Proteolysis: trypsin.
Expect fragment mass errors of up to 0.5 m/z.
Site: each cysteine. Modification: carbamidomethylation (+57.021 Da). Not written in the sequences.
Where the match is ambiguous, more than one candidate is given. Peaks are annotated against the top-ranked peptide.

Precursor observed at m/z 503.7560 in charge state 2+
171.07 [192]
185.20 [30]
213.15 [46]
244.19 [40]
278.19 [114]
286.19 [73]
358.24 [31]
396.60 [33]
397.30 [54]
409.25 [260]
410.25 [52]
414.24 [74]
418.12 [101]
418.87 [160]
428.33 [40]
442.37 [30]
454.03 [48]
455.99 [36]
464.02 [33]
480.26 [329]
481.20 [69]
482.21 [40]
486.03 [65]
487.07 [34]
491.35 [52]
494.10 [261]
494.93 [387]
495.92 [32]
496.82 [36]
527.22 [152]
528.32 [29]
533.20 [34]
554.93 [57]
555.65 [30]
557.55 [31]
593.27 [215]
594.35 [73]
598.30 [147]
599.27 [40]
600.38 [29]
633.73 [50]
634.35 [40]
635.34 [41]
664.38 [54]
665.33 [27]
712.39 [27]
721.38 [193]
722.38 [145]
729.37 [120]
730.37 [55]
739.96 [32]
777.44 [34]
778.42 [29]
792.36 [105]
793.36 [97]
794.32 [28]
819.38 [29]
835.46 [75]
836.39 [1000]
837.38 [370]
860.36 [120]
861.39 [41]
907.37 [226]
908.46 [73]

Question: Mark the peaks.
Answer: 278.19 = y2, 409.25 = y3, 480.26 = y4, 593.27 = y5, 721.38 = y6, 836.39 = y7, 418.87 = y7^2, 907.37 = y8, 171.07 = b2, 286.19 = b3, 414.24 = b4, 527.22 = b5, 598.30 = b6, 729.37 = b7, 860.36 = b8, 819.38 = y7-NH3, 712.39 = b7-NH3, 494.93 = precursor-H2O^2, 410.25 = y3 iso1, 481.20 = y4 iso1, 528.32 = b5 iso1, 594.35 = y5 iso1, 599.27 = b6 iso1, 730.37 = b7 iso1, 837.38 = y7 iso1, 861.39 = b8 iso1, 908.46 = y8 iso1

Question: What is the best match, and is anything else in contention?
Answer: VADQIAMMK [0.99]

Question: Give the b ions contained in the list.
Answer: b2, b3, b4, b5, b6, b7 and b8.

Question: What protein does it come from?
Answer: Uncharacterized protein (A0A8W8IVL7), residues 392 to 400; it is shared, with other genes numbering 3.

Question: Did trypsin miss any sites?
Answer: Missed cleavages: none.

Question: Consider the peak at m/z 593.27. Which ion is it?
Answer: What appears at m/z 593.27 is y5, namely the last 5 residues (IAMMK), charge 1+.